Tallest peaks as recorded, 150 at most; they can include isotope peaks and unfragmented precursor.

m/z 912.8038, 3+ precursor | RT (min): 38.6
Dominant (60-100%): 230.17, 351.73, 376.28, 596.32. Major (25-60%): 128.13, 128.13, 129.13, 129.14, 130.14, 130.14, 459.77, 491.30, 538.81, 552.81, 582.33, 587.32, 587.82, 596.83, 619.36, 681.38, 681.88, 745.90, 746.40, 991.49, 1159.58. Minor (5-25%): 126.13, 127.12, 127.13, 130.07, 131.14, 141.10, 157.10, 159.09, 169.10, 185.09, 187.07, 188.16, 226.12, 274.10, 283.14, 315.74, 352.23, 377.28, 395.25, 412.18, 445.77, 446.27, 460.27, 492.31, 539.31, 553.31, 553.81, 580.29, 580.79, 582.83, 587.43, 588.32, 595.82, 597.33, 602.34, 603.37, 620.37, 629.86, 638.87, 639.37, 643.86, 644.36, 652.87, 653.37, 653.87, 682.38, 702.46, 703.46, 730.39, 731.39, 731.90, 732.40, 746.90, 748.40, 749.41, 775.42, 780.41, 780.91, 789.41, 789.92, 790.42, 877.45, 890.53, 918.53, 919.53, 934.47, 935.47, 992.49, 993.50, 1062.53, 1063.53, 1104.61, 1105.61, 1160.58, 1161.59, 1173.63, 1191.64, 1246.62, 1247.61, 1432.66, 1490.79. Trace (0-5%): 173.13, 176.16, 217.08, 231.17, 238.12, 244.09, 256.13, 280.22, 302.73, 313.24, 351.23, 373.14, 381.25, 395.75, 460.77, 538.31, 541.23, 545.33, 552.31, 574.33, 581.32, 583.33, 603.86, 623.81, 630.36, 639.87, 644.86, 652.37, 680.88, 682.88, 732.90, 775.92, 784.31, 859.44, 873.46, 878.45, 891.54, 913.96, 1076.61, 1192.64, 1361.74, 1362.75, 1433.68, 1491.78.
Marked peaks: 376.28 is y1; 596.32 is b6++; 351.73 is b2++; 230.17 is intact tag; 129.13 is reporter; 130.14 is reporter; 459.77 is b4++; 587.32 is b6-H2O++; 596.83 is b6++ isotope; 681.38 is b8++; 129.14 is reporter; 130.14 is reporter; 991.49 is y7; 128.13 is reporter; 681.88 is b8++ isotope; 128.13 is reporter; 619.36 is y3; 491.30 is y2; 745.90 is b9++; 746.40 is b9++ isotope; 587.82 is b6-H2O++ isotope; 1159.58 is y9; 552.81 is b5++; 652.87 is b7++; 702.46 is b2; 580.29 is y9++; 127.13 is reporter; 748.40 is y4; 460.27 is b4++ isotope; 992.49 is y7 isotope; 126.13 is reporter; 553.31 is b5++ isotope; 934.47 is y6; 918.53 is b4; 597.33 is b6++ 2nd isotope; 1062.53 is y8; 789.41 is b10++; 653.37 is b7++ isotope; 352.23 is b2++ isotope; 780.41 is b10-H2O++; 377.28 is y1 isotope; 643.86 is b7-H2O++; 127.12 is reporter; 131.14 is reporter; 1160.58 is y9 isotope; 141.10 is internal-PA-CO; 169.10 is internal-PA; 644.36 is b7-H2O++ isotope; 580.79 is y9++ isotope; 682.38 is b8++ 2nd isotope; 780.91 is b10-H2O++ isotope; 789.92 is b10++ isotope; 746.90 is b9++ 2nd isotope; 602.34 is y3-NH3; 1246.62 is y10; 919.53 is b4 isotope; 790.42 is b10++ 2nd isotope; 1063.53 is y8 isotope; 935.47 is y6 isotope; 185.09 is internal-SP; 395.25 is b3++; 620.37 is y3 isotope; 653.87 is b7++ 2nd isotope; 187.07 is internal-GE; 877.45 is y5; 226.12 is internal-PAG; 749.41 is y4 isotope; 553.81 is b5++ 2nd isotope; 587.43 is b1; 1104.61 is b5; 412.18 is internal-PAGGE; 283.14 is internal-PAGG; 588.32 is b6-H2O++ 2nd isotope; 730.39 is y4-H2O; 159.09 is immonium W; 492.31 is y2 isotope; 890.53 is a4; 1490.79 is b9; 1191.64 is b6; 157.10 is internal-SP-CO; 1173.63 is b6-H2O; 1161.59 is y9 2nd isotope; 703.46 is b2 isotope; 274.10 is internal-GES; 1105.61 is b5 isotope; 993.50 is y7 2nd isotope; 1247.61 is y10 isotope; 1361.74 is b8; 623.81 is y10++; 644.86 is b7-H2O++ 2nd isotope; 244.09 is internal-QD; 460.77 is b4++ 2nd isotope; 231.17 is intact tag isotope; 859.44 is y5-H2O; 217.08 is internal-SE; 1192.64 is b6 isotope; 238.12 is internal-SPA-H2O; 1076.61 is a5; 1362.75 is b8 isotope; 1491.78 is b9 isotope; 373.14 is internal-EQD; 873.46 is b12++; 541.23 is internal-PAGGEE; 395.75 is b3++ isotope; 682.88 is b8++ 3rd isotope; 878.45 is y5 isotope; 891.54 is a4 isotope; 256.13 is internal-SPA
Match: (tmt)-K(tmt)DSEWSLGESPAGGEEQDK(tmt) [firm, 99%]
Mods: a TMT 6/10/11-plex tag on the N-terminus, a TMT 6/10/11-plex tag on K1 and a TMT 6/10/11-plex tag on K19; Monoisotopic mass: 2735.3859 Da; Explained intensity: 85%; Bond coverage: 18 of 18; Protein: MyBP-C slow (Mybpc1, G0YZM8); Species: Mus musculus; Neutral mass: 2735.390 Da; Order not shown by the fragments: none

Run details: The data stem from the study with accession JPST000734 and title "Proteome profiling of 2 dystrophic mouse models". The sample was prepared from Mus musculus. Experimental condition: strain: C57BL/6 background; material: tibialis anterior muscle; health: mixed: healthy and Duchenne muscular dystrophy models; multiplexed genotypes: wild type, mdx, mdx52 (3 mice each); fraction: IEF fraction 23. Proteins were cut into peptides with trypsin. Spectra were recorded on Q Exactive using HCD fragmentation.